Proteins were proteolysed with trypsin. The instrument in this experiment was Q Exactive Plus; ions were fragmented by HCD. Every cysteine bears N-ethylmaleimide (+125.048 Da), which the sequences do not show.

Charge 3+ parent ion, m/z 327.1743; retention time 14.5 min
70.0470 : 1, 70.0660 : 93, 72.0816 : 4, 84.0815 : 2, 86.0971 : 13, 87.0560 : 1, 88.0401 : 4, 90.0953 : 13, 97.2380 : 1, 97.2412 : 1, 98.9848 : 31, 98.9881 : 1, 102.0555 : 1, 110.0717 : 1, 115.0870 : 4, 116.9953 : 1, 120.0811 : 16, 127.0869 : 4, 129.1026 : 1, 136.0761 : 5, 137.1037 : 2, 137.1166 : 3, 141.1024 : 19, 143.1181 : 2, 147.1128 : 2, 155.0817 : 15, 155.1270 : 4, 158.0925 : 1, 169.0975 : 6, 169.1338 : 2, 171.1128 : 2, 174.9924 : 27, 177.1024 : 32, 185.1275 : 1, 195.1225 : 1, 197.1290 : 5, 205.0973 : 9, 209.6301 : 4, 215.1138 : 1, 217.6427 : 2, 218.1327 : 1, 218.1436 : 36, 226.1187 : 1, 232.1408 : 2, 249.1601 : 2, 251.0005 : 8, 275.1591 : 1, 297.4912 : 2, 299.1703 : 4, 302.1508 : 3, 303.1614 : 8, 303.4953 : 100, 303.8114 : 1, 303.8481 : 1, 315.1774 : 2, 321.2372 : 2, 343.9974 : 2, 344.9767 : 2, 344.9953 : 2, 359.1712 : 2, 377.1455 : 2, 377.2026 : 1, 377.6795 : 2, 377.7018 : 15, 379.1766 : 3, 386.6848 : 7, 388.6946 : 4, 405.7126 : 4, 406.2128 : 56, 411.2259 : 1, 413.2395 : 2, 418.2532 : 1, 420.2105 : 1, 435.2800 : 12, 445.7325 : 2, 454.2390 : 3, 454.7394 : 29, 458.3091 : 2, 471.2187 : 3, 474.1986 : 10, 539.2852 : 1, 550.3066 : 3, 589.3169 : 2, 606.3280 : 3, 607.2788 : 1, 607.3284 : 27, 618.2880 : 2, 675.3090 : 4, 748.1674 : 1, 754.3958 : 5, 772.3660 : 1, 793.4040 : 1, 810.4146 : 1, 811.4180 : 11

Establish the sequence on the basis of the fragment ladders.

Precursor m/z = 327.1743, charge = 3+, neutral mass = 978.501 Da.

Take water plus a proton (19.018) as the start and read the y series from the C-terminus:
y1 155.1270: +136.1092 = K(+8.01)
y2 321.2372: +166.1102 = R(+10.01)
y3 435.2800: +114.0428 = N
y4 550.3066: +115.0266 = D
y5 607.3284: +57.0218 = G
y6 754.3958: +147.0674 = F
y7 811.4180: +57.0222 = G
Whole peptide (MH+) minus the last y ion: 168.09 = possibly A + P

Beginning at a proton (1.007), read the b ions from the N-terminus:
b2 169.0975: +168.0902 = possibly A + P
b3 226.1187: +57.0212 = G

From these steps alone: [168.0902]GFGDNR[+10.0083]K[+8.0142].

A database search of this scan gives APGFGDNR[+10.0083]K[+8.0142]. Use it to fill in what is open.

AP weighs 168.090, for the gap of 168.0902.
Total: 978.500 Da calculated, 978.501 Da from the precursor.

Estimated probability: 0.99
What each peak is: {"imm. P": 70.07, "imm. N": 87.06, "imm. D": 88.04, "imm. F": 120.08, "PG-CO internal": 127.09, "y1-H2O": 137.12, "a2": 141.10, "PG internal": 155.08, "y1": 155.13, "b2": 169.10, "GF-CO internal": 177.10, "GF internal": 205.10, "y3-NH3²⁺": 209.63, "y3²⁺": 218.14, "b3": 226.12, "PGF internal": 302.15, "y8³⁺": 303.50, "y2": 321.24, "PGFG internal": 359.17, "GFGD internal": 377.15, "y6²⁺": 377.70, "y7²⁺": 406.21, "y3-NH3": 418.25, "y3": 435.28, "y8-H2O²⁺": 445.73, "y8²⁺": 454.74, "PGFGD internal": 474.20, "y4": 550.31, "y5-H2O": 589.32, "y5": 607.33, "y6": 754.40, "y7-H2O": 793.40, "y7": 811.42}